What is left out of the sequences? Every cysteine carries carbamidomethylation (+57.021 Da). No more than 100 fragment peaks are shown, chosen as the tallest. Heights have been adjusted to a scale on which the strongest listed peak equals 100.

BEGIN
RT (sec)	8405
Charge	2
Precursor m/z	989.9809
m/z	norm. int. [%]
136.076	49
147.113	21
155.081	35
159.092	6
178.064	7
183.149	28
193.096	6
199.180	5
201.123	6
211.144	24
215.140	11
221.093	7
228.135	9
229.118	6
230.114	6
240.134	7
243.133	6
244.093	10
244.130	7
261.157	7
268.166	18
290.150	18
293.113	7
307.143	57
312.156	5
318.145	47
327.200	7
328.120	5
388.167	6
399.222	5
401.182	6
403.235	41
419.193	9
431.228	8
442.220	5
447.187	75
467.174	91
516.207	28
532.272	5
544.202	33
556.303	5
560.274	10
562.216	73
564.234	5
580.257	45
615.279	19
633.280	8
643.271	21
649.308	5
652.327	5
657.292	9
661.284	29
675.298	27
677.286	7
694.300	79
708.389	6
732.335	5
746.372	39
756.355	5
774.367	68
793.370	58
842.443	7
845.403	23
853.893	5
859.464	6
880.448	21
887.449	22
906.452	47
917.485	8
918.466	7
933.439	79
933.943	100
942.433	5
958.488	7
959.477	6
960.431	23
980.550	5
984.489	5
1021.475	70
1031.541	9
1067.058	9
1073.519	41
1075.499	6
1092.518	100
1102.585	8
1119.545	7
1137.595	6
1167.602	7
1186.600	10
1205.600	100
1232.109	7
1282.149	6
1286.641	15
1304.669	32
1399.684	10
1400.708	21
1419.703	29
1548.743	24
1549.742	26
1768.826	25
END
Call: IPGYEDVLADIVNLCCK (near certain, 99%)
Modifications: only the fixed ones; Formula: C86H139N21O28S2; Calculated monoisotopic mass: 1977.9540 Da; Error: -3.4 ppm; Matched intensity: 77%; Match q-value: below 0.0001; Organism: Nematostella vectensis
Peaks accounted for:
| m/z | ion |
|---|---|
| 136.076 | Y immonium |
| 147.113 | y1 |
| 155.081 | int(PG) |
| 183.149 | a2 |
| 193.096 | int(GY-28) |
| 201.123 | int(DI-28) |
| 211.144 | b2 |
| 221.093 | int(GY) |
| 228.135 | int(NL) |
| 229.118 | int(DI) |
| 268.166 | b3 |
| 293.113 | int(YE) |
| 307.143 | y2 |
| 318.145 | int(PGY) |
| 388.167 | int(NLC) |
| 399.222 | int(DVLA) |
| 403.235 | a4 |
| 431.228 | b4 |
| 447.187 | int(PGYE) |
| 467.174 | y3 |
| 532.272 | a5 |
| 560.274 | b5 |
| 562.216 | int(PGYED) |
| 580.257 | y4 |
| 657.292 | b6-18 |
| 661.284 | int(PGYEDV) |
| 675.298 | b6 |
| 694.300 | y5 |
| 746.372 | a7 |
| 756.355 | b7-18 |
| 774.367 | b7 |
| 793.370 | y6 |
| 887.449 | b8 |
| 906.452 | y7 |
| 933.439 | y16^2 |
| 933.943 | y16^2 isotope |
| 958.488 | b9 |
| 1021.475 | y8 |
| 1073.519 | b10 |
| 1075.499 | y9-17 |
| 1092.518 | y9 |
| 1186.600 | b11 |
| 1205.600 | y10 |
| 1304.669 | y11 |
| 1419.703 | y12 |
| 1548.743 | y13 |
| 1549.742 | y13 isotope |
| 1768.826 | y15 |

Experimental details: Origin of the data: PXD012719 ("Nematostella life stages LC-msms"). Biological source: Nematostella vectensis. The proteins underwent trypsin digestion. Recorded with HCD fragmentation (instrument: Q Exactive).